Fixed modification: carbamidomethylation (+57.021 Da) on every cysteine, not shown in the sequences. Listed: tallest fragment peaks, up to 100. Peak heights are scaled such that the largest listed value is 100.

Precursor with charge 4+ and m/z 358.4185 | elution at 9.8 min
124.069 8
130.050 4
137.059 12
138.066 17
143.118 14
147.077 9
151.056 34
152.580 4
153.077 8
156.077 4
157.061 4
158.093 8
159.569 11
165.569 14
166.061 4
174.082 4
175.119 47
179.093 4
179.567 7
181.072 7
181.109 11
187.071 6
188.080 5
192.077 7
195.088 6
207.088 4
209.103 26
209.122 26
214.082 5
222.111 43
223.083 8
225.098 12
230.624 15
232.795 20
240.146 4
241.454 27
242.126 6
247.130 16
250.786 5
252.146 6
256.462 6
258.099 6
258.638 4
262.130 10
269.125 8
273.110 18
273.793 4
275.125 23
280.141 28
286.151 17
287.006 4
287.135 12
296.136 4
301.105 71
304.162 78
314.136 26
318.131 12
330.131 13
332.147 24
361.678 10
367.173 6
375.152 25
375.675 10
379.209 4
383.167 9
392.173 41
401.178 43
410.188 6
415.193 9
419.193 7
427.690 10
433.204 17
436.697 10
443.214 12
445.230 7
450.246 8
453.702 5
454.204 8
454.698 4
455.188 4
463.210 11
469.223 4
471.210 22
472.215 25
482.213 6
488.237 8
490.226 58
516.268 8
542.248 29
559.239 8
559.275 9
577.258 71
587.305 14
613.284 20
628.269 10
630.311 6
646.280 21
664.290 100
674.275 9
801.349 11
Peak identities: 153.077 is a1; 158.093 is y1-NH3; 159.569 is b2 2+; 175.119 is y1; 181.072 is b1; 181.109 is internal-AH-CO; 187.071 is internal-GE; 188.080 is b3 2+; 195.088 is internal-HG; 207.088 is internal-HS-H2O; 209.103 is internal-AH; 225.098 is internal-HS; 256.462 is b7 3+; 280.141 is b5 2+; 286.151 is y2-H2O; 287.135 is y2-NH3; 296.136 is internal-AHS; 304.162 is y2; 318.131 is b2; 367.173 is internal-AAHS; 375.152 is b3; 379.209 is internal-HGLA; 383.167 is internal-AHSS; 392.173 is y7-H2O 2+; 401.178 is y7 2+; 415.193 is y3-H2O; 427.690 is y8-H2O 2+; 433.204 is y3; 436.697 is y8 2+; 463.210 is y9-H2O 2+; 472.215 is y9 2+; 488.237 is b4; 490.226 is y4; 559.275 is b5; 577.258 is y5; 630.311 is b6; 646.280 is y6-H2O; 664.290 is y6; 801.349 is y7
Likeliest peptide: [Carbamyl]-HHGLAAHSSGEER
Reliability: 0.99
Not ruled out: none
Modifications: carbamylation on the N-terminus | Molecular formula: C57H87N23O21 | Calculated monoisotopic mass: 1429.6447 Da | Precursor mass error: +0.1 ppm | Share of listed intensity explained: 52% | Source protein: Sialic acid-binding Ig-like lectin 7 (SIGLEC7, Q9Y286) | Position in protein: 421-433 | Precursor neutral mass: 1429.645 Da

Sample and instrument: The sample analysed here came from Homo sapiens. Protein digestion was performed with trypsin. Fragmentation mode: HCD.